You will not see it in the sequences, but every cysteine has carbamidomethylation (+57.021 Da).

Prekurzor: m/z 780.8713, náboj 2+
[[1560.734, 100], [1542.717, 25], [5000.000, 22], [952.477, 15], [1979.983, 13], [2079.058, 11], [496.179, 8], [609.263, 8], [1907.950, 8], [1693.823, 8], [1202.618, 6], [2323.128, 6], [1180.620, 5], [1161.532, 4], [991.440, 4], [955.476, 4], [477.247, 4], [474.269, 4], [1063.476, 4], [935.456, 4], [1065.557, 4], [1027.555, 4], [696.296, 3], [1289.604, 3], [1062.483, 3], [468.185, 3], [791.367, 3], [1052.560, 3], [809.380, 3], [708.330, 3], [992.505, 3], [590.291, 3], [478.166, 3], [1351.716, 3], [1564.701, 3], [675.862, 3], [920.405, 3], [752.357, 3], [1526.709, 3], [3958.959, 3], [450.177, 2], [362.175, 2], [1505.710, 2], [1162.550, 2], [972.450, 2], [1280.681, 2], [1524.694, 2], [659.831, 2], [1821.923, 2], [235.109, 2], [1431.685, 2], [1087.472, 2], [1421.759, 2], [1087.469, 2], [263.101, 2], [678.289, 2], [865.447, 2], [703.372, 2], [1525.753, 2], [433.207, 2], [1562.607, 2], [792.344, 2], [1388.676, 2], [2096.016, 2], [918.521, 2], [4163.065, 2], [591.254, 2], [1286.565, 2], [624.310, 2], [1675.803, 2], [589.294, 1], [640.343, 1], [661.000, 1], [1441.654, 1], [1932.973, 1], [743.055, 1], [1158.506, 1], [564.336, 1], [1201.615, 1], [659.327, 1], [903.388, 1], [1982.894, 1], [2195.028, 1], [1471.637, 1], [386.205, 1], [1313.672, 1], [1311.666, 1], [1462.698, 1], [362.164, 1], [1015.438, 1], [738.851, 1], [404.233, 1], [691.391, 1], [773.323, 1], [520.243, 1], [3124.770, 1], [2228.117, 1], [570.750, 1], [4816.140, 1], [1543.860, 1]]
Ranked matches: {"ENDHISLYDAQQK": 0.99}
PTMs: none
Molecular formula: C66H101N19O25
Theoretical neutral mass: 1559.7216 Da
Precursor error: +4.1 ppm
Share of listed intensity explained: 45%
Order not fixed by the main ion series: Q12-K13
Matched peaks: 386.205 is y3-NH3, 468.185 is a4, 474.269 is y4, 478.166 is b4-H2O, 496.179 is b4, 570.750 is b10-H2O++, 589.294 is y5, 591.254 is b5-H2O, 609.263 is b5, 659.327 is y11++, 678.289 is b6-H2O, 696.296 is b6, 752.357 is y6, 791.367 is b7-H2O, 809.380 is b7, 865.447 is y7, 935.456 is y8-NH3, 952.477 is y8, 972.450 is b8, 1065.557 is y9, 1087.469 is b9, 1158.506 is b10, 1202.618 is y10, 1286.565 is b11, 1431.685 is y12, 1560.734 is p
Likely interfering peptide: DFVASKPAHVQVAAQNCYHAK (3+, m/z 781.06): 263.101 is b2, 433.207 is b4, 520.243 is b5, 792.344 is y6, 920.405 is y7, 991.440 is y8, 1052.560 is b10, 1062.483 is y9, 1180.620 is b11, 1289.604 is y11, 1388.676 is y12, 1421.759 is b14, 1693.823 is y15, 1821.923 is y16, 1979.983 is y18, 2079.058 is y19

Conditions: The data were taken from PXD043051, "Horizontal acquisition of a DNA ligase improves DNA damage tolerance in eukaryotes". Organism of origin: Adineta vaga. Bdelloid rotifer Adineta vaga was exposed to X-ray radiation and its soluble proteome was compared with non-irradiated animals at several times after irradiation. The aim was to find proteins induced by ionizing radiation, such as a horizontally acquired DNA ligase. Experimental condition: material: whole animal soluble protein extract. Proteolytic enzyme: trypsin. Data were collected on timsTOF Pro.